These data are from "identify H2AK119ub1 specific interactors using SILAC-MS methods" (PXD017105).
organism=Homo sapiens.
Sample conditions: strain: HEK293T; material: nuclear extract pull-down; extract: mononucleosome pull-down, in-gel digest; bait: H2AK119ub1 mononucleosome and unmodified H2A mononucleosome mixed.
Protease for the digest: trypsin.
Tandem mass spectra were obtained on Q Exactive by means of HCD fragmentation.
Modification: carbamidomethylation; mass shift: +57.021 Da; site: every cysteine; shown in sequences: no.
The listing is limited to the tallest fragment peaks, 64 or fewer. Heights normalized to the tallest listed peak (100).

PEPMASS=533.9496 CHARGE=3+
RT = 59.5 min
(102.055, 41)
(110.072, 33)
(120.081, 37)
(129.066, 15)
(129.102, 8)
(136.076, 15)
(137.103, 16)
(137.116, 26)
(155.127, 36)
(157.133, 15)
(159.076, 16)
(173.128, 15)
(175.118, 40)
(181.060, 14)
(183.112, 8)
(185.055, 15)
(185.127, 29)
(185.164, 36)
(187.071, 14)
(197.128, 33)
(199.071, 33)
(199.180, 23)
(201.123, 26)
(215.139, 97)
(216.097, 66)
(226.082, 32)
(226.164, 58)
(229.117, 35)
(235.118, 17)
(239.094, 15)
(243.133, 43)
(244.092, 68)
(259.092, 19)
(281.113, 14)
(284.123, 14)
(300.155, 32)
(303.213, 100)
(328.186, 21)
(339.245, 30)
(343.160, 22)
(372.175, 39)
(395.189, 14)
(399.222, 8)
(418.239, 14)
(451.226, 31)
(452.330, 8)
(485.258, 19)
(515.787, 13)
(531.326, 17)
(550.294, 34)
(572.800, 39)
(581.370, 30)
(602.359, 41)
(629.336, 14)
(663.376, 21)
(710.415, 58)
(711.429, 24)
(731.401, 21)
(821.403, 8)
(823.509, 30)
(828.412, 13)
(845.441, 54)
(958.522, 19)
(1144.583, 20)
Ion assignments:
y1	175.118
y2	303.213
y3	418.239
y4	531.326
y5	602.359
y6	731.401
y7	845.441
y8	958.522
y10	1144.583
y10^2	572.800
y11^2	629.336
b2	244.092
b3	343.160
y7-NH3	828.412
b2-H2O	226.082
a2	216.097
internal IDA	300.155
internal VID	328.186
internal VIDA	399.222
imm(E)	102.055
Likeliest peptide: NEVIDALNEAIDKR
Probability correct: 0.99
Lower-ranked matches: none close
Mods: none; Formula: C67H114N20O25; Calculated monoisotopic mass: 1598.8264 Da; Precursor mass error: +0.4 ppm; Bond coverage: 11 of 13; Source protein: DNA ligase 4 (LIG4, P49917); Neutral mass: 1598.827 Da; Order not fixed by the main ion series: N1-E2, D5-A6